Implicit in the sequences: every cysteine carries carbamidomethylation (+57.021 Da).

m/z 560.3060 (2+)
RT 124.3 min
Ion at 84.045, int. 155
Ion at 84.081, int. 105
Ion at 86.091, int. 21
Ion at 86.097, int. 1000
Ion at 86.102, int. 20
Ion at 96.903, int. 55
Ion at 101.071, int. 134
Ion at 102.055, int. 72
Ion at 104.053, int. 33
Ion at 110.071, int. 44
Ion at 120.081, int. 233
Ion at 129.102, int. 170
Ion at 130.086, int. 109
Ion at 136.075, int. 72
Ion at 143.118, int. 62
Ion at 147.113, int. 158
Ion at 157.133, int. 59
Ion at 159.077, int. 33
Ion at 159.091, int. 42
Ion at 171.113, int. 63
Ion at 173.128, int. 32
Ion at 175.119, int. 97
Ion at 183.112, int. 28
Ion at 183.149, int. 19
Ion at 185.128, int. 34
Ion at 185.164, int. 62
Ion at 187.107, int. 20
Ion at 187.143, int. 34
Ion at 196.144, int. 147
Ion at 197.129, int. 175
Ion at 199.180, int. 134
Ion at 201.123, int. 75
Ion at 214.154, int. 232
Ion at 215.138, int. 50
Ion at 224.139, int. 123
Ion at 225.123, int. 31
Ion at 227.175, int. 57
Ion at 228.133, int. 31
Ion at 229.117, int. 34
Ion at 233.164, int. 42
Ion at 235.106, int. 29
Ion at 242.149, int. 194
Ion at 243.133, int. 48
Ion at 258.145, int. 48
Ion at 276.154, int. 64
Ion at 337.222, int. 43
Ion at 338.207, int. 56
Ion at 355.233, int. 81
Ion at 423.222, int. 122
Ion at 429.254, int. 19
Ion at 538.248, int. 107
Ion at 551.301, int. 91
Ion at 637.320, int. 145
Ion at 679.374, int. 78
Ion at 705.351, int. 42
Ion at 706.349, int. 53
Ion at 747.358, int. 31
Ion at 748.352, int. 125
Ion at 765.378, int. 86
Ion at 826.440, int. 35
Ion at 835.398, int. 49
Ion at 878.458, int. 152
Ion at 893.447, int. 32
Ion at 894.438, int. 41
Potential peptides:
1. QLLQVDFEK (confidence 99%)
Molecular formula: C51H82N12O16
Explained intensity: 72%
Observed mass: 1118.597 Da
Peak assignments: 86.097 immonium L/I | 120.081 immonium F | 214.154 a2 | 242.149 b2 | 129.102 y1-H2O | 147.113 y1 | 84.045 immonium E-H2O | 878.458 y7 | 637.320 y5 | 199.180 internal LL-CO | 101.071 a1 | 748.352 y6-NH3 | 224.139 b2-H2O | 423.222 y3 | 130.086 y1-NH3 | 538.248 y4 | 84.081 immonium K-NH3 | 551.301 precursor-H2O++ | 765.378 y6 | 355.233 b3 | 679.374 b6-H2O | 102.055 immonium E | 276.154 y2 | 227.175 internal LL | 338.207 b3-NH3 | 258.145 y2-H2O | 337.222 b3-H2O | 826.440 b7-H2O | 228.133 internal QV | 225.123 b2-NH3 | 747.358 y6-H2O

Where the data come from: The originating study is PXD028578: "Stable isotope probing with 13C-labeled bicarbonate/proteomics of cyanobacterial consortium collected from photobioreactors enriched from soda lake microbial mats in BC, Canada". Sample details: organism: cyanobacterial consortium (Candidatus Phormidium alkaliphilum with heterotrophic bacteria); material: cell pellet; treatment: 13C-bicarbonate (2% 13C); setting: stirred photobioreactor, 16:8 h light:dark. The proteins underwent trypsin digestion. Peptides were fragmented with HCD and the spectra were recorded on Q Exactive.